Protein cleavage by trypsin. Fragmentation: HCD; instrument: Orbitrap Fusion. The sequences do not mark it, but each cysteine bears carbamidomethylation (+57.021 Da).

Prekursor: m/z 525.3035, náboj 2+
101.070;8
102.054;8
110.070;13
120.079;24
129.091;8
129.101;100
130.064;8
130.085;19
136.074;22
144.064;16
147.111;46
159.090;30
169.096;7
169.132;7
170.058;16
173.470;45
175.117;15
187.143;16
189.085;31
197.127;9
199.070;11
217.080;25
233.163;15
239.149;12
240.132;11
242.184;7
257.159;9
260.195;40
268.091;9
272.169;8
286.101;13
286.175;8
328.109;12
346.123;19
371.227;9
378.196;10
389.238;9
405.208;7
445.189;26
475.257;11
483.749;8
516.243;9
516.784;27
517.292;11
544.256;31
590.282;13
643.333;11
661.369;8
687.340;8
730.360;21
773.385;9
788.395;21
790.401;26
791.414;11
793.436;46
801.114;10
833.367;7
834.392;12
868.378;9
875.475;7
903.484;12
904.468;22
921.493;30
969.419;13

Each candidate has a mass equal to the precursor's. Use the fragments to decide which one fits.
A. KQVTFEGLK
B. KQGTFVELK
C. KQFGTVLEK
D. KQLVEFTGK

B = KQGTFVELK. Count the b and y ions that match: 7 for A, 9 for B, 7 for C and 5 for D.

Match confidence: confident
Peaks accounted for: imm. Q (101.070); imm. E (102.054); imm. F (120.079); y1-H2O (129.101); y1-NH3 (130.085); y1 (147.111); b2-H2O (239.149); b2-NH3 (240.132); y2-H2O (242.184); b2 (257.159); y2 (260.195); y3-H2O (371.227); y3 (389.238); GTFV internal (405.208); parent-NH3++ (516.784); b6 (661.369); b7-NH3 (773.385); b7 (790.401); y7 (793.436); b8 (903.484); y8-NH3 (904.468); y8 (921.493)